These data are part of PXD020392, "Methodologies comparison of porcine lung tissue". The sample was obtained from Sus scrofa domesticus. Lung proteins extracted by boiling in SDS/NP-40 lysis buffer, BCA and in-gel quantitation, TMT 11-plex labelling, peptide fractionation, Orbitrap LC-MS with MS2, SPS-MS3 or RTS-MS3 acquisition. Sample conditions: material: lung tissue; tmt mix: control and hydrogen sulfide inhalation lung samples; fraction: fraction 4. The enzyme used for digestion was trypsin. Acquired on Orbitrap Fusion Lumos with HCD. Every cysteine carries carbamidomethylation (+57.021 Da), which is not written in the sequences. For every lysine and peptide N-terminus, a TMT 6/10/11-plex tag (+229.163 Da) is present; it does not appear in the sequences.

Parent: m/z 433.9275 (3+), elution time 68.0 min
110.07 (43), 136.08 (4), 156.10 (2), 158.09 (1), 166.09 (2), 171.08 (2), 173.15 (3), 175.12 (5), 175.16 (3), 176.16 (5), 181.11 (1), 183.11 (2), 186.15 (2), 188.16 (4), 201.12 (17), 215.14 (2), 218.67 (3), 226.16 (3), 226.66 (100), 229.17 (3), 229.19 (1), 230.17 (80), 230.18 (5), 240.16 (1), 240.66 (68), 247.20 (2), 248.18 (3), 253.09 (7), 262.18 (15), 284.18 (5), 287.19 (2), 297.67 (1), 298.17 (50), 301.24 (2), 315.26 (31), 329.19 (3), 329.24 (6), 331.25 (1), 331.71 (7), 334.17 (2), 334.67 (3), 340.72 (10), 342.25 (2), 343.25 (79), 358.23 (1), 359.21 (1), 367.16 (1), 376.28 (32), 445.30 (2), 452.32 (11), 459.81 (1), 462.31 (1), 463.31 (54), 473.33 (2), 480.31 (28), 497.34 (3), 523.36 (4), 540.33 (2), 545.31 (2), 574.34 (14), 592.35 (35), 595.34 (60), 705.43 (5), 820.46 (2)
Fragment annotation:
- y1, 376.28
- y2, 463.31
- y3, 592.35
- y4, 705.43
- y5, 820.46
- b1, 343.25
- b2, 480.31
- b2++, 240.66
- b3, 595.34
- b3++, 298.17
- y2-H2O, 445.30
- y3-H2O, 574.34
- b2-H2O, 462.31
- a1, 315.26
- a2, 452.32
- HD internal, 253.09
- imm. H, 110.07
- whole tag, 230.17
Top hit: LHDIESK (firm)
Modified residues: only the fixed ones | Chemical formula: C52[13C]8H100N12[15N]2O17 | Share of listed intensity explained: 70%